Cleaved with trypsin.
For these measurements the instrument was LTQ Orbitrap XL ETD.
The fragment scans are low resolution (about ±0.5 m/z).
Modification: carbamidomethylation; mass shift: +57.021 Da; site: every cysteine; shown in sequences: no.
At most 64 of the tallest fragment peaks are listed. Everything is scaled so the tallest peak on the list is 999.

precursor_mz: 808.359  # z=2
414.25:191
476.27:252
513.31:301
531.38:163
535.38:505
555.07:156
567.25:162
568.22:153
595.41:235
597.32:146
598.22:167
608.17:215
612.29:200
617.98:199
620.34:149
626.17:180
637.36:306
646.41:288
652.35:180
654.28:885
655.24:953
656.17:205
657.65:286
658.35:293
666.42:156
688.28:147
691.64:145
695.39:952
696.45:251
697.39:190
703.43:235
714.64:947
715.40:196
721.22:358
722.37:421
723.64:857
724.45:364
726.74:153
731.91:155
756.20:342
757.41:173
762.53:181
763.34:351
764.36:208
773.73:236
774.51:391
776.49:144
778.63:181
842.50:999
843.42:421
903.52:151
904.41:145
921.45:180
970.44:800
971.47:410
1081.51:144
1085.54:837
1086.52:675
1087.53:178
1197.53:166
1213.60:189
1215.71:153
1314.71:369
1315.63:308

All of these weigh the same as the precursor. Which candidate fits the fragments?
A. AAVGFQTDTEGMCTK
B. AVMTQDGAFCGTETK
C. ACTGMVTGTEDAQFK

Answer B: AVMTQDGAFCGTETK.

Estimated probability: 0.99
Annotation:
513.31 → b5-H2O+
531.38 → b5+
535.38 → y5+
646.41 → b6+
695.39 → y6+
696.45 → y6+ isotope
703.43 → b7+
723.64 → y13++
774.51 → b8+
842.50 → y7+
843.42 → y7+ isotope
903.52 → b9-H2O+
921.45 → b9+
970.44 → y9+
971.47 → y9+ isotope
1081.51 → b10+
1085.54 → y10+
1086.52 → y10+ isotope
1213.60 → y11+
1314.71 → y12+
1315.63 → y12+ isotope